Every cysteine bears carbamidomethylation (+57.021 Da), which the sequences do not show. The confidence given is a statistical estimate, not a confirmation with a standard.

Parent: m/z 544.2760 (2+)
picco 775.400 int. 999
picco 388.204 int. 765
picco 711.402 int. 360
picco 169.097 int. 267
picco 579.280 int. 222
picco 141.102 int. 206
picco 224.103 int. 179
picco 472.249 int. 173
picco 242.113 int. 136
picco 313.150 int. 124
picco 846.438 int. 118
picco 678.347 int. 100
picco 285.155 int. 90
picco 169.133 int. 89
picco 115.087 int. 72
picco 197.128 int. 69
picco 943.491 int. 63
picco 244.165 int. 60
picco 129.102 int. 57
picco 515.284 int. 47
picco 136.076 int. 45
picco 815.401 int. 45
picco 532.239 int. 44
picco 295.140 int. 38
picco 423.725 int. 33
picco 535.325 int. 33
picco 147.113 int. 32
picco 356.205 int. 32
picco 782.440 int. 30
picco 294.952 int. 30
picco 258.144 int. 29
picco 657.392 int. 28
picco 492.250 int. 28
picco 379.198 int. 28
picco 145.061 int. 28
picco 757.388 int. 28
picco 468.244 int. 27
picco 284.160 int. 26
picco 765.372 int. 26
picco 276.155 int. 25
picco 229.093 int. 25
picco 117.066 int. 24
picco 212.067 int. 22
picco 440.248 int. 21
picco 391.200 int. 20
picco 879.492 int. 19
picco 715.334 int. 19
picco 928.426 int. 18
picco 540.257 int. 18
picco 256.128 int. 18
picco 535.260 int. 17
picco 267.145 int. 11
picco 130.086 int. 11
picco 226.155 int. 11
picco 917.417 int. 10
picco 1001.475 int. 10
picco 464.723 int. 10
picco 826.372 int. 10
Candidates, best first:
1) GSPAPVSTM[+15.9949]PK | firm
Elemental formula: C46H78N12O16S; Theoretical neutral mass: 1086.5379 Da; Mass error: -0.5 ppm; Bonds covered: 9 of 10; Organism: Homo sapiens; Observed mass: 1086.537 Da
Assignments:
775.400 → y7
388.204 → y7(2+)
711.402 → y7-CH4SO
169.097 → internal PA
579.280 → y5
141.102 → internal PA-CO
224.103 → b3-H2O
472.249 → y9(2+)
242.113 → b3
313.150 → b4
846.438 → y8
678.347 → y6
285.155 → a4
169.133 → internal PV-CO
197.128 → internal PV
943.491 → y9
244.165 → y2
129.102 → y1-H2O
515.284 → y5-CH4SO
532.239 → internal PVSTM[+15.9949]
295.140 → b4-H2O
423.725 → y8(2+)
147.113 → y1
356.205 → y7-CH4SO(2+)
782.440 → y8-CH4SO
492.250 → y4
379.198 → y7-H2O(2+)
145.061 → b2
757.388 → y7-H2O
284.160 → internal PVS
117.066 → a2
440.248 → y9-CH4SO(2+)
391.200 → y3
879.492 → y9-CH4SO
256.128 → internal SPA
130.086 → y1-NH3
226.155 → y2-H2O
826.372 → b9-H2O

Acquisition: Organism: Homo sapiens. The experiment used HCD for fragmentation.